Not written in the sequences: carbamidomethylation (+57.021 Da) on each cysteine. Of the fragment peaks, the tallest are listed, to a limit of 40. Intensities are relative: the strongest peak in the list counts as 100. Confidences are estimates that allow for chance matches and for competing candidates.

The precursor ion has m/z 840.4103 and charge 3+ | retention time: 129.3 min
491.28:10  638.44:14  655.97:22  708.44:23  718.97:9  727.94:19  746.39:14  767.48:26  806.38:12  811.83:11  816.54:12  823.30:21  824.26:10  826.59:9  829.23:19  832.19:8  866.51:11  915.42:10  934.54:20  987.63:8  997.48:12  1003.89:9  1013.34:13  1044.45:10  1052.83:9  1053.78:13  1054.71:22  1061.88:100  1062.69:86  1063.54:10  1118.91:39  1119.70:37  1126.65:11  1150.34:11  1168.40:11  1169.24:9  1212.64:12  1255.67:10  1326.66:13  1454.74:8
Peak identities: 826.59 [y13^2], 1013.34 [y17^2], 1061.88 [y18^2], 1118.91 [y19^2], 746.39 [y19^3], 1168.40 [y20^2], 1255.67 [y10-H2O]
Proposed peptide: SPVNPSASQTYNWSDFTHLVIR
ID confidence: possible, 60%
Precursor neutral mass: 2518.209 Da

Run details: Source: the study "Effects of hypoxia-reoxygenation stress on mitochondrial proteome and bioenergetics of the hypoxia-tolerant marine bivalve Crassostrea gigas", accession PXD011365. Organism: Magallana gigas. Proteolytic enzyme: trypsin. Precursors were fragmented using CID. Fragments were measured at unit resolution, so match them within 0.5 m/z.